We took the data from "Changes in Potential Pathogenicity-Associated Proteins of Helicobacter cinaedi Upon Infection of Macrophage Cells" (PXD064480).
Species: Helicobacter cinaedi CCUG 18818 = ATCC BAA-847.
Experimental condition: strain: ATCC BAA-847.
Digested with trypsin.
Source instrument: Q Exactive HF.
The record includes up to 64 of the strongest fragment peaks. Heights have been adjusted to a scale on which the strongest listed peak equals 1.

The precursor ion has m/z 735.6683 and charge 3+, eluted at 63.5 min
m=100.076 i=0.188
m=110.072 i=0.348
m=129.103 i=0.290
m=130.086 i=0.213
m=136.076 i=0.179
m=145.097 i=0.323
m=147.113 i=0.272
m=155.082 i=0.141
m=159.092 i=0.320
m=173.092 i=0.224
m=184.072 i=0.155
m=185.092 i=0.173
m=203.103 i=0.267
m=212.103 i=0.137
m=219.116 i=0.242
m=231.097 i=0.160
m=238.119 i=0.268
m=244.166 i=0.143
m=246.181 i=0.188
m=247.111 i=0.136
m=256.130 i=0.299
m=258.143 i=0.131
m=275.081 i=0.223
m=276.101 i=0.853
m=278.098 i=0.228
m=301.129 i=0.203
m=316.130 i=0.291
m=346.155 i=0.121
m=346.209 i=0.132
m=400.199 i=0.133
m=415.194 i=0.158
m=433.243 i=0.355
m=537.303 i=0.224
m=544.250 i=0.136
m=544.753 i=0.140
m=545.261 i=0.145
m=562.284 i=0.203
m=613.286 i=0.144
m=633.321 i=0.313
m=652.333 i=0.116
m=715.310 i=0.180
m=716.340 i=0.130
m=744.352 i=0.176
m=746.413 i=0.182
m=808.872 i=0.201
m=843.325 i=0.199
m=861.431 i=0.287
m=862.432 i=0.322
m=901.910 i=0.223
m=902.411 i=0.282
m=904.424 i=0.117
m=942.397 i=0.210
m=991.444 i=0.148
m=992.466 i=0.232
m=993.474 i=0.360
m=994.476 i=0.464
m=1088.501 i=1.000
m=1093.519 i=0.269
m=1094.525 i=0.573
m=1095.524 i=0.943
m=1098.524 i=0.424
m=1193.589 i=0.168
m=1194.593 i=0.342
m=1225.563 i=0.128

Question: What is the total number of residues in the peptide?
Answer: A total of 18 residues.

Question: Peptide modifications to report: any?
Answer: None to report.

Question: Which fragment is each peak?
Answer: 147.113 -> y1 +K, 246.181 -> y2 +V, 537.303 -> y4 +YQ, 652.333 -> y5 +D, 904.424 -> y7 +HD, 991.444 -> y8 +S, 1088.501 -> y9 +P, 544.753 -> y9(2+), 1225.563 -> y10 +H, 613.286 -> y10(2+), 744.352 -> y12(2+) +VY, 808.872 -> y13(2+) +E, 901.910 -> y14(2+) +W, 173.092 -> b2 +AT, 129.103 -> y1-18, 130.086 -> y1-17, 155.082 -> b2-18, 256.130 -> b3-18, 145.097 -> a2, 400.199 -> int VYH, 110.072 -> Imm-H, 136.076 -> Imm-Y, 159.092 -> Imm-W, 902.411 -> y14(2+) isotope

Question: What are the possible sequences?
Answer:
1. ATTEWEVYHPSHDDYQVK (confidence 99%)
Probably co-isolated: GAM[+15.9949]VTMDIAESAQK, 2+, precursor 734.35. Ions: 276.101 -> b3, 346.209 -> y3, 433.243 -> y4, 562.284 -> y5, 633.321 -> y6, 861.431 -> y8, 992.466 -> y9, 1093.519 -> y10